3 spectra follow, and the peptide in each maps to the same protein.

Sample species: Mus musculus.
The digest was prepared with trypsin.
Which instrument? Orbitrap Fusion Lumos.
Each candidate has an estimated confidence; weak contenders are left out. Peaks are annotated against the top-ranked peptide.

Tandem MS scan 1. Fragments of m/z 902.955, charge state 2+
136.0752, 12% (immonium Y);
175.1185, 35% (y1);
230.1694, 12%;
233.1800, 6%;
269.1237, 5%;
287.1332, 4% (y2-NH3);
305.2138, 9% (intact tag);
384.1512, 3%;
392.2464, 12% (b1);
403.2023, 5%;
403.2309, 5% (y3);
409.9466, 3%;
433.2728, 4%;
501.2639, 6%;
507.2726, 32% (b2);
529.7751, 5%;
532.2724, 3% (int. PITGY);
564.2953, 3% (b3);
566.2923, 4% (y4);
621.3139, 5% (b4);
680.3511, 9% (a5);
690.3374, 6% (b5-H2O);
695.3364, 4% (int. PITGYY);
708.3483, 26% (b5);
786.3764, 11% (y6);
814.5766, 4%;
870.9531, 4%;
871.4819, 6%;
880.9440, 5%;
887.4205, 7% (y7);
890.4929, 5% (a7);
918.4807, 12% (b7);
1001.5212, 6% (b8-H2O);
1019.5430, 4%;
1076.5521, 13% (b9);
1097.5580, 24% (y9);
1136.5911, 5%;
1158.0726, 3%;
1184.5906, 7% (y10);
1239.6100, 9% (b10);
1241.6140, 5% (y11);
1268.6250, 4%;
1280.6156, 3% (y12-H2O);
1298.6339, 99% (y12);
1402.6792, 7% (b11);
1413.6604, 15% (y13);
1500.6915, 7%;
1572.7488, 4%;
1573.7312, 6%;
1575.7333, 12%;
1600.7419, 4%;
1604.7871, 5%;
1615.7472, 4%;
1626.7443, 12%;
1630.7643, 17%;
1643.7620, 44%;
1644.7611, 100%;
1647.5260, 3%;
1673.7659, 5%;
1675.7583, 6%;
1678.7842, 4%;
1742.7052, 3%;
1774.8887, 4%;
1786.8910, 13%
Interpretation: [TMTpro]-SDGGSPITGYYVER
How sure: firm, 99%
Close rivals: none close

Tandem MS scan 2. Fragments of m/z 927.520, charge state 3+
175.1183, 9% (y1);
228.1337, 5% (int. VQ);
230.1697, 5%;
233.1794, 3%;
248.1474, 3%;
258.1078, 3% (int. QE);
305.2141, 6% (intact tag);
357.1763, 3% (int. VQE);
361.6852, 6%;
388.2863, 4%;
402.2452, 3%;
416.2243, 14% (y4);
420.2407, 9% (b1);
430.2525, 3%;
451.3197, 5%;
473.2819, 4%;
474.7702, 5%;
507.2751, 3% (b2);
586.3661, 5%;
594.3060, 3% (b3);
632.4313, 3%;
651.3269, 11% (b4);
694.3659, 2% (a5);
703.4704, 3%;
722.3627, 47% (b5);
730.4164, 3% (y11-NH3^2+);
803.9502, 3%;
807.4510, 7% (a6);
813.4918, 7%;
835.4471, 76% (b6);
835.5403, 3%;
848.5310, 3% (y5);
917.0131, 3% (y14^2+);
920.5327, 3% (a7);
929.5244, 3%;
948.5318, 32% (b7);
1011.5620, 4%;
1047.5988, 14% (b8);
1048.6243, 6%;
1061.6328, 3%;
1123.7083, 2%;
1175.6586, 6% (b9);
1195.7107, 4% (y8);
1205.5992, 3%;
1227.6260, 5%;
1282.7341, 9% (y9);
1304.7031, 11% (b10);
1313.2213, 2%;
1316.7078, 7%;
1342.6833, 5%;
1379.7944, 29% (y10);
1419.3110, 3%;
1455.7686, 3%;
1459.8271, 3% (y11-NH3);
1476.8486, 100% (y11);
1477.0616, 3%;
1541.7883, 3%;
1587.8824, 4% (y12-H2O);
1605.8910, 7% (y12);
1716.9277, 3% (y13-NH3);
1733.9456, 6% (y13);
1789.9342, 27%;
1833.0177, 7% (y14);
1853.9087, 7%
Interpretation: [TMTpro]-DSSGALIVQEPPSFVTK[TMTpro]PGSR
How sure: firm, 99%
Close rivals: none close

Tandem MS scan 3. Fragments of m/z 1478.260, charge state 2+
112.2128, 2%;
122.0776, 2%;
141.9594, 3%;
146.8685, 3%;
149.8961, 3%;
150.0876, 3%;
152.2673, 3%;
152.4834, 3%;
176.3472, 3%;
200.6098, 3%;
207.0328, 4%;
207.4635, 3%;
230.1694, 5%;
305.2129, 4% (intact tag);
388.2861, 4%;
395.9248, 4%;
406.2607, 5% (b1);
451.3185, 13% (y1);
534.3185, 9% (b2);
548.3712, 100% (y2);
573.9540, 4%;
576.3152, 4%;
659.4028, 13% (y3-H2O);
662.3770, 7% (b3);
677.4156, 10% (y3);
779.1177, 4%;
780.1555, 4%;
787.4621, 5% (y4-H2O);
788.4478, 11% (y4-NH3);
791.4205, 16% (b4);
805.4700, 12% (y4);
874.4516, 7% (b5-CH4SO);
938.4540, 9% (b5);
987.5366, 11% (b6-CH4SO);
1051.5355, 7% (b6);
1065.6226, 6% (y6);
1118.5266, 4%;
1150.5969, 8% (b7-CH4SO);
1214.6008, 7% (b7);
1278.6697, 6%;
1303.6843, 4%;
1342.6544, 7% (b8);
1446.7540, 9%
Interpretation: [TMTpro]-TQQEM[Oxidation]LYQTQMSTFIQEPK[TMTpro]
How sure: firm, 99%
Close rivals: none close

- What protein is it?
  Titin (Ttn, A2ASS6).